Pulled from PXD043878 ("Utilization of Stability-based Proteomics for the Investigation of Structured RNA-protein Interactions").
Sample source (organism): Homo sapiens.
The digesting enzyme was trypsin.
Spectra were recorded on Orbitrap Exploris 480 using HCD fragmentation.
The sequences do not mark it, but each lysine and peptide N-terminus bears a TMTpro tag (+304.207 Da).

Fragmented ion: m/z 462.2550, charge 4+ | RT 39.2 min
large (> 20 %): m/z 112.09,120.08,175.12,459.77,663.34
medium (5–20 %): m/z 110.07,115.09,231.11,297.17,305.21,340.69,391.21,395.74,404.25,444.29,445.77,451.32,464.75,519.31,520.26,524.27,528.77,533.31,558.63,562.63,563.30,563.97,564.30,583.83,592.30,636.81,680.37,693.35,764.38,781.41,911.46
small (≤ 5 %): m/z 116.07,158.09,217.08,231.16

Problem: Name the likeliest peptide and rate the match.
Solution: RISEQFTAMFRR, 0.99

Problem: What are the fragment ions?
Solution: 120.08 = imm. F, 175.12 = y1, 459.77 = b5 2+, 663.34 = y5-NH3, 112.09 = imm. R-NH3, 592.30 = y4-NH3, 764.38 = y6-NH3, 395.74 = b4 2+, 636.81 = y10 2+, 305.21 = whole tag, 693.35 = y11 2+, 520.26 = y8-NH3 2+, 680.37 = y5, 340.69 = y5 2+, 464.75 = y7 2+, 528.77 = y8 2+, 911.46 = y7-NH3, 533.31 = b6 2+, 583.83 = b7 2+, 391.21 = y6 2+, 781.41 = y6, 231.16 = b1 2+, 158.09 = y1-NH3, 217.08 = int SE

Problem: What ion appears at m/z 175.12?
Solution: m/z 175.12, ion y1, the last residue (R), charge 1+.

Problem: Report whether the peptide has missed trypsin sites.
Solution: Yes, 2; the enzyme did not cut after R1 and R11.

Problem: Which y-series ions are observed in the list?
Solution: y1, y5, y6, y7, y8, y10 and y11.

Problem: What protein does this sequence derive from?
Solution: Tubulin beta-3 chain (TUBB3, Q13509), residues 380 to 391; the same sequence is also encoded elsewhere (other genes: 5).